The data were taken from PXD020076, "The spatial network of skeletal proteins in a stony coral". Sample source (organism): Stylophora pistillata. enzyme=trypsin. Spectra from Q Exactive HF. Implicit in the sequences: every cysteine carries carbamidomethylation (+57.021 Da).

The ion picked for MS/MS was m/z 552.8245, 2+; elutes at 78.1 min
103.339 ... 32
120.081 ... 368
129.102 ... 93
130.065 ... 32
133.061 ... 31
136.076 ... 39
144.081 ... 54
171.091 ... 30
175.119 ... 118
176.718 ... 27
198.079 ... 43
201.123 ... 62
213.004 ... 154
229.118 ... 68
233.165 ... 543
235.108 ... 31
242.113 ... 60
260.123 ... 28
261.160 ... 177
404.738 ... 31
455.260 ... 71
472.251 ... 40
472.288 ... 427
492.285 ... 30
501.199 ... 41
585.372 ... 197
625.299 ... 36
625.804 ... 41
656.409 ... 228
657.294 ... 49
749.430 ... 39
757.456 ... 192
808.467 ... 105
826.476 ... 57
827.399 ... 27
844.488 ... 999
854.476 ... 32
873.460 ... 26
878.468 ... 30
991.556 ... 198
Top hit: IFSTALPISR
Assignment confidence: 99%
PTMs: none
Formula: C51H85N13O14
Calculated monoisotopic mass: 1103.6339 Da
Mass error: +0.5 ppm
Explained intensity: 77%
Bonds covered: 7 of 9
Protein: Uncharacterized protein (AWC38_SpisGene20304, A0A2B4RGG3)
Protein positions: 769-778
Stretches of unproven order: P7-S9
Annotation:
y1	175.119
y4	472.288
y5	585.372
y6	656.409
y7	757.456
y8	844.488
y9	991.556
b2	261.160
y4-NH3	455.260
y8-H2O	826.476
a2	233.165
int IS	201.123
int FS	235.108
int STA-H2O	242.113
int STA	260.123
F immonium	120.081